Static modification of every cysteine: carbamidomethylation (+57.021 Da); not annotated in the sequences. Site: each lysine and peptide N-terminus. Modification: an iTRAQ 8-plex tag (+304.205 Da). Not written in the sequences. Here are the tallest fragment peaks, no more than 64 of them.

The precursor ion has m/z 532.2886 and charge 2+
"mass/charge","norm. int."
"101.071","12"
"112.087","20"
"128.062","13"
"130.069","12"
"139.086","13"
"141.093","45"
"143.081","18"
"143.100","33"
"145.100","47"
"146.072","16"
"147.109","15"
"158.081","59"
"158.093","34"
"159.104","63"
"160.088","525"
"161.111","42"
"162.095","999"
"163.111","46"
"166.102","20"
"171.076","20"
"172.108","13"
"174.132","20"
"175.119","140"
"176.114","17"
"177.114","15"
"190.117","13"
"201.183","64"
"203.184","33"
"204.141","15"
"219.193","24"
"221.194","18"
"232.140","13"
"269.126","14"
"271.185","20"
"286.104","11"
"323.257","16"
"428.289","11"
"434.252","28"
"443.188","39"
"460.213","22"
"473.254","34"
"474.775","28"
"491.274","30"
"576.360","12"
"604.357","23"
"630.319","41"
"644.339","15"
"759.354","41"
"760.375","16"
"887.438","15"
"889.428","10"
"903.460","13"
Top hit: EGLP[Oxidation]GDR
Match confidence: 0.40
Also possible: anything else 0.60
Precursor neutral mass: 1062.563 Da
Peak assignments: y1+ +R 175.119; y4+ +P[Oxidation]GD 460.213; y6+ +GL 630.319; b1+ +E 434.252; b2+ +G 491.274; b3+ +L 604.357; y1-NH3+ 158.093; y4-NH3+ 443.188; a3+ 576.360; R-NH3 immonium 112.087

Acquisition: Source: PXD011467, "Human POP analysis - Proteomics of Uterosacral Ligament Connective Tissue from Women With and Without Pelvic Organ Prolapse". The biological source of the sample is Homo sapiens. Experimental condition: material: uterosacral ligament connective tissue. The protein sample was treated with trypsin for digestion. For these measurements the instrument was Q Exactive.